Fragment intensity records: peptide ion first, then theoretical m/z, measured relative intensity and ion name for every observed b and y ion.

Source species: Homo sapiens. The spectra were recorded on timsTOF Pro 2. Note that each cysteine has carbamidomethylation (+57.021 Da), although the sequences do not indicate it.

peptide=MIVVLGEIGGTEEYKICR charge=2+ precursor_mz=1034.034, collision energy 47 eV
344.200 60 b3
443.269 73 b4
576.329 16 y4
739.392 24 y5
742.417 100 b7
868.435 58 y6
1070.591 31 b11
1155.546 16 y9
1212.568 18 y10
1325.652 16 y11
1454.694 30 y12
1511.716 42 y13
1624.800 43 y14

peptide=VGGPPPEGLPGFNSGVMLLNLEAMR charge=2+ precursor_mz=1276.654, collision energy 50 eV
311.171 88 b4
377.197 43 y3
506.239 100 y4
634.320 83 b7
691.341 87 b8
733.366 33 y6
804.425 100 b9
846.450 43 y7
901.478 37 b10
959.534 20 y8
1090.575 73 y9
1105.568 97 b12
1447.740 72 y13
1593.773 50 b17

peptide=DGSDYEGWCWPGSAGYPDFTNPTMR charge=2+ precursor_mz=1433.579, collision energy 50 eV
504.260 100 y4
719.350 63 y6
1078.499 19 y9
1256.431 39 b10
1298.583 34 y11
1353.484 17 b11
1568.575 37 b14

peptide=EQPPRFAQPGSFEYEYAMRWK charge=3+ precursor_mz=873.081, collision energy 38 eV
258.108 68 b2
489.293 31 y3
608.315 100 b5
638.295 35 y9²⁺
691.371 16 y5
736.352 80 b13²⁺
826.421 72 b7
954.479 32 b8
1146.540 59 y8
1180.568 28 y19²⁺
1275.583 14 y9

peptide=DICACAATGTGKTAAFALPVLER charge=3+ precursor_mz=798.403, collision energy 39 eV
229.118 35 b2
304.162 28 y2
307.187 29 y5²⁺
389.149 38 b3
417.246 7 y3
460.186 22 b4
472.782 27 y8²⁺
543.819 31 y10²⁺
613.367 100 y5
620.217 29 b5
658.390 6 y12²⁺
691.254 31 b6
725.327 36 b15²⁺
726.451 15 y6
762.291 6 b7
765.936 21 y15²⁺
797.488 37 y7
816.459 33 y16²⁺
887.497 15 y18²⁺
944.556 20 y8
967.512 17 y19²⁺
1003.030 6 y20²⁺
1015.594 14 y9
1083.046 12 y21²⁺
1086.631 13 y10
1187.678 28 y11
1315.773 6 y12
1449.646 6 b15
1530.864 14 y15

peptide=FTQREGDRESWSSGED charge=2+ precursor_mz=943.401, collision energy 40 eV
407.141 93 y4
533.283 59 b4
662.326 100 b5
834.374 82 b7
1052.428 91 y9
1353.519 57 y12

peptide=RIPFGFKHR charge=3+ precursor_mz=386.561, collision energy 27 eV
270.192 70 b2
294.174 92 y4²⁺
312.178 49 y2
440.273 69 y3
514.314 24 b4
571.335 13 b5
587.341 28 y4
644.363 100 y5
791.431 46 y6